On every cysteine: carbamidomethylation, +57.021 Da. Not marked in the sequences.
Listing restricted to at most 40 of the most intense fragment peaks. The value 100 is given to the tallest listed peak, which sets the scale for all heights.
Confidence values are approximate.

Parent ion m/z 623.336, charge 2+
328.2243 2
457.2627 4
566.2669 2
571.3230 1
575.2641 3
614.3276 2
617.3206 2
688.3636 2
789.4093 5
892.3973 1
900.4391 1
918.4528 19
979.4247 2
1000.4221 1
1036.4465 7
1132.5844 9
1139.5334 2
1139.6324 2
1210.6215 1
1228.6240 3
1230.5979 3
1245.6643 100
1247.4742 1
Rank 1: LK(hib)ETAENNLK, 0.90
Modified residues: hydroxyisobutyrylation on K2 | Elemental formula: C53H92N14O20 | Bond coverage: 5 of 9 | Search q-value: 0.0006 | From protein: Heat shock protein 105 kDa (Hsph1, Q61699) | Location: 125-134 | Protein's organism: Mus musculus | Neutral mass: 1244.657 Da | Residues the ladder does not order: E6-K10
What each peak is:
y5 617.32
y6 688.36
y7 789.41
y8 918.45
y9 1132.58
b2 328.22
b3 457.26
y8-H2O 900.44
prec-H2O++ 614.33
prec 1245.66

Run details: This sample is of Mus musculus origin. The proteins were cleaved with trypsin. Instrument of acquisition: timsTOF Pro. Peaks come from MaxQuant's processed lists, in which most multiply charged fragments are given as 1+.